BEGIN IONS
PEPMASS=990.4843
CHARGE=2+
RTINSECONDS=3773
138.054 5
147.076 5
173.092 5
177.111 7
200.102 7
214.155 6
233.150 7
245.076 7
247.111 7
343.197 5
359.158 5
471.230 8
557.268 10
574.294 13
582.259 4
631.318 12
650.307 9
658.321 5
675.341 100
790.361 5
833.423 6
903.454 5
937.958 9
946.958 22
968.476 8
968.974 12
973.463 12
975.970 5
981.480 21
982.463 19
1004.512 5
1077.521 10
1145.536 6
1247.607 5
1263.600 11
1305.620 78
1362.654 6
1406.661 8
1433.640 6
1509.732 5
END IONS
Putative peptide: GQERFVWSSLDTPSQRS (prob. 99%)
Chemical formula: C85H130N26O29
Monoisotopic mass: 1978.9497 Da
Matched intensity: 64%
Bonds covered: 10 of 16
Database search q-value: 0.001
Species: Homo sapiens
Precursor neutral mass: 1978.954 Da
Residues whose order the peaks leave open: G1-E3, P13-R16
Ion assignments: b_4 at 471.230; y_5-NH3 at 557.268; y_5 at 574.294; y_6-NH3 at 658.321; y_6 at 675.341; y_7 at 790.361; y_14^2 at 833.423; b_7 at 903.454; b_16^2 at 937.958; b_8-NH3 at 973.463; precursor-H2O^2 at 981.480; b_9 at 1077.521; y_11 at 1263.600; b_11 at 1305.620; y_12 at 1362.654; b_12 at 1406.661; y_13 at 1509.732

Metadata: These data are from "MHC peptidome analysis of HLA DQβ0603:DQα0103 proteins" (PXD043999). The sample is from Homo sapiens. Prep note: protease digestion skipped. Recorded with HCD fragmentation (instrument: Q Exactive).